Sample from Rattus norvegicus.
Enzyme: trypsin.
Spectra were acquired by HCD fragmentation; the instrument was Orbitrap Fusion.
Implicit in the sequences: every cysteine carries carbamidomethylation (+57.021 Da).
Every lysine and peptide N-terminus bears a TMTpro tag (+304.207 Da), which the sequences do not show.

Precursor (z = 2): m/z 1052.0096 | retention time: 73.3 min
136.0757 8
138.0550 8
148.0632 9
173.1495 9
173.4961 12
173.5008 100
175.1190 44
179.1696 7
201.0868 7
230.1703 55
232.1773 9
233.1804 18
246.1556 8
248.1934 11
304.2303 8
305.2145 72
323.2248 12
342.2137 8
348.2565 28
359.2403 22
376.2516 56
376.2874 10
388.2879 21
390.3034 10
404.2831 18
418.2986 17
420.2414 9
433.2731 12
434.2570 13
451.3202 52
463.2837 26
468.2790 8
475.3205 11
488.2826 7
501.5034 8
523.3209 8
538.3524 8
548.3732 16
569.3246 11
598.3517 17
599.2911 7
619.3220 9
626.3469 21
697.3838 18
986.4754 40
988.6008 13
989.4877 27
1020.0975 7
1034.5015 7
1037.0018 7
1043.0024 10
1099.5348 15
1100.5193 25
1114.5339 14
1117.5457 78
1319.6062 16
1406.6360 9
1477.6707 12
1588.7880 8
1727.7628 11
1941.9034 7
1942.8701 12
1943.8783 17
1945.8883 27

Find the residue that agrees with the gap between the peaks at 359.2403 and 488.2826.
The spacing of 129.0423 matches glutamate (E), whose residue mass is 129.0426.

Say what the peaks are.
175.1190 (y1), 246.1556 (y2), 359.2403 (y3), 488.2826 (y4), 619.3220 (y5), 989.4877 (y8), 1117.5457 (y9), 1319.6062 (y11), 1406.6360 (y12), 1477.6707 (y13), 1727.7628 (y15), 376.2516 (b1), 463.2837 (b2), 626.3469 (b3), 697.3838 (b4), 986.4754 (b7), 1114.5339 (b8), 342.2137 (y3-NH3), 1099.5348 (y9-H2O), 1100.5193 (y9-NH3), 348.2565 (a1), 598.3517 (a3), 1043.0024 (precursor-H2O 2+), 136.0757 (Imm-Y), 305.2145 (whole tag)

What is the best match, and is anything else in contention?
ASYASSDQPSWMELAR (confident, 99%)

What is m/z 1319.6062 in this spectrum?
Ion y11 is the peak at m/z 1319.6062: the last 11 residues (SDQPSWMELAR), charge 1+.

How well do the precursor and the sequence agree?
The theoretical m/z is 1052.0104, which gives an error of -0.8 ppm.

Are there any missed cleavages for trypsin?
Missed cleavages: none.

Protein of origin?
CRACD like (Cracdl, A0A8I6AQQ3), residues 1131 to 1146; it is shared, with other genes numbering 1.